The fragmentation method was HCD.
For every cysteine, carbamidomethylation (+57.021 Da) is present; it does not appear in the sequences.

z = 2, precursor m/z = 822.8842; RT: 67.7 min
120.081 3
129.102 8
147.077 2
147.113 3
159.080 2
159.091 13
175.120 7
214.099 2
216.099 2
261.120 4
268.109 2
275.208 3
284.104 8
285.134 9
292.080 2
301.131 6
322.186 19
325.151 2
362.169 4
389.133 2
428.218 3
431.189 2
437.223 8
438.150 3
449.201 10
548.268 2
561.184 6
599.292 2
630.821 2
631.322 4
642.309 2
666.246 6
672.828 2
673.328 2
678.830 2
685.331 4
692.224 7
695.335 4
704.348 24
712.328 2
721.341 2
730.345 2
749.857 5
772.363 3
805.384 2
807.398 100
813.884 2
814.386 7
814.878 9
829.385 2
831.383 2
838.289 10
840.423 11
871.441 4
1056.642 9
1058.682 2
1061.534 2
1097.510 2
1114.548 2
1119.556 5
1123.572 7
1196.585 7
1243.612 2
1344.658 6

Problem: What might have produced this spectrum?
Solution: WNTEDKVSHVSTGGGA, 0.99

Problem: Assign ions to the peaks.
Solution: 147.077 [y2], 159.091 [imm W], 216.099 [internal TGG], 261.120 [y4], 284.104 [b2-17], 301.131 [b2], 362.169 [y5], 431.189 [y6-18], 449.201 [y6], 548.268 [y7], 642.309 [b11^2+], 672.828 [y14^2+], 673.328 [y14^2+ iso1], 685.331 [y8], 712.328 [b13-18^2+], 721.341 [b13^2+], 749.857 [b14^2+], 772.363 [y9], 813.884 [p-18^2+], 814.386 [p-17^2+], 871.441 [y10], 1097.510 [b9], 1114.548 [y12], 1196.585 [b10], 1243.612 [y13], 1344.658 [y14]